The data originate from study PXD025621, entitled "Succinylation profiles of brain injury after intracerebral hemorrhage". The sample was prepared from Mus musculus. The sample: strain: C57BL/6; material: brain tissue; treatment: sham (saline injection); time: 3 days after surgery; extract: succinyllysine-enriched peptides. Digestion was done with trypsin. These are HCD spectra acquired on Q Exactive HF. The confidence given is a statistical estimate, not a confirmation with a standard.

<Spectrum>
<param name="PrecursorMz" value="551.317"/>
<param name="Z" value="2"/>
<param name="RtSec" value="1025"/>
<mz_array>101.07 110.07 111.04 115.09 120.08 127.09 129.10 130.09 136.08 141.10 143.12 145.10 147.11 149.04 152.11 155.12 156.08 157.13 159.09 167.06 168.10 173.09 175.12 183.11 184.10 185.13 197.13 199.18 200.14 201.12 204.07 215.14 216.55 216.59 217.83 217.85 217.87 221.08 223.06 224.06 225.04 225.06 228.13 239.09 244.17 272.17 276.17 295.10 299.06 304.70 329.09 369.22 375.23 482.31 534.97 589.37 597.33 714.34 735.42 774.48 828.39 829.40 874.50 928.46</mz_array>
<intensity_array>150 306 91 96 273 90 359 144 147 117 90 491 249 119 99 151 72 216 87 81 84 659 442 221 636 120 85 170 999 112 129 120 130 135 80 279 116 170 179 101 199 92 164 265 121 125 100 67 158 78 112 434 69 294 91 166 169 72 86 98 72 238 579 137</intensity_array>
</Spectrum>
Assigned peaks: 175.12 -> y1; 200.14 -> a2; 228.13 -> b2; 276.17 -> y2; 375.23 -> y3; 589.37 -> y5; 874.50 -> y7
First choice: NIGK[Succinyl]TLVTR
Match probability: 99%
Formula: C47H84N14O16 | Calculated mass: 1100.6190 Da | Bonds covered: 5 of 8 | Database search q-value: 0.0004 | Order not shown by the fragments: N1-I2, G3-K4, T5-L6